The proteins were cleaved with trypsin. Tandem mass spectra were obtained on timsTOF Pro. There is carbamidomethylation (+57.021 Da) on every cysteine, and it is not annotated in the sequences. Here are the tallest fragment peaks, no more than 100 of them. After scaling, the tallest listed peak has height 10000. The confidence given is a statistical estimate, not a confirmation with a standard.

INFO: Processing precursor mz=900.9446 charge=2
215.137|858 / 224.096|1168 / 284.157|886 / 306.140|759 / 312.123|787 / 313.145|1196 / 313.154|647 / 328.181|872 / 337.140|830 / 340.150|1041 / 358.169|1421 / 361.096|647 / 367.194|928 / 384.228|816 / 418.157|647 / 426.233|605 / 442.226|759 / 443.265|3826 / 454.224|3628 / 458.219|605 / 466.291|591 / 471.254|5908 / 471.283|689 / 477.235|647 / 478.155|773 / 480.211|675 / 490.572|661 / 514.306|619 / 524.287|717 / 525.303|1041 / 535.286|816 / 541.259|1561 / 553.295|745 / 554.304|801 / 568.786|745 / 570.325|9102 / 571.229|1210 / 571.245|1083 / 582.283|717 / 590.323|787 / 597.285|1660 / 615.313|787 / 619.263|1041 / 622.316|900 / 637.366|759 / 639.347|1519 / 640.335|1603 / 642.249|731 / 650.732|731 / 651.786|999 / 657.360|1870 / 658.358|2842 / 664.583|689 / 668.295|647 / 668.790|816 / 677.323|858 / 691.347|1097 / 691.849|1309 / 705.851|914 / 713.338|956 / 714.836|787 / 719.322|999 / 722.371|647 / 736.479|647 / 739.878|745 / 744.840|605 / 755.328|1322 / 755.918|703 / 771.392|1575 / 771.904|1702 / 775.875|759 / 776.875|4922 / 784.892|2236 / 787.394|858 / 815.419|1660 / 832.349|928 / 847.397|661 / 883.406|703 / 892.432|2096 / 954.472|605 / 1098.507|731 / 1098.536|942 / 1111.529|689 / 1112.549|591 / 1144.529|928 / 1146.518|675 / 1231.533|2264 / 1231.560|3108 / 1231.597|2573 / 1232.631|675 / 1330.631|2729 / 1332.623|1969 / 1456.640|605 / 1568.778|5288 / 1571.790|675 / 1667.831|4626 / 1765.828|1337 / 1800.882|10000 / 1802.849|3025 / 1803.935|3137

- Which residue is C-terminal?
  D, aspartate.

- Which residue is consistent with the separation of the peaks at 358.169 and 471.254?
  The match is leucine or isoleucine (L/I): gap 113.085, residue mass 113.084.

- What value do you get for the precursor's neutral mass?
  The calculation (m/z − 1.00728) × 2 returns 1799.875 Da.

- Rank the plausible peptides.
  SGVNIVSGGTDSHLMLVD (near certain)

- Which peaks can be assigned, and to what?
    328.18 y3-18
  358.17 b4
  454.22 b5-17
  471.25 b5
  477.24 y4
  553.30 b6-17
  570.33 b6
  590.32 y5
  597.29 b13-18(2+)
  639.35 b7-18
  640.34 b7-17
  657.36 b7
  722.37 y14(2+)
  771.39 b9
  775.88 b16-18(2+)
  784.89 b16(2+)
  892.43 precursor-17(2+)
  1144.53 y11
  1231.56 y12
  1330.63 y13
  1568.78 b16
  1667.83 b17
  1800.88 precursor

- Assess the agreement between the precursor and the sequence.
  A theoretical m/z of 900.9435 puts the error at +1.3 ppm.

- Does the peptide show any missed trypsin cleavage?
  No missed cleavages.

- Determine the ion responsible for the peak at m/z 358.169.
  The m/z 358.169 peak is b4, meaning the first 4 residues (SGVN), charge 1+.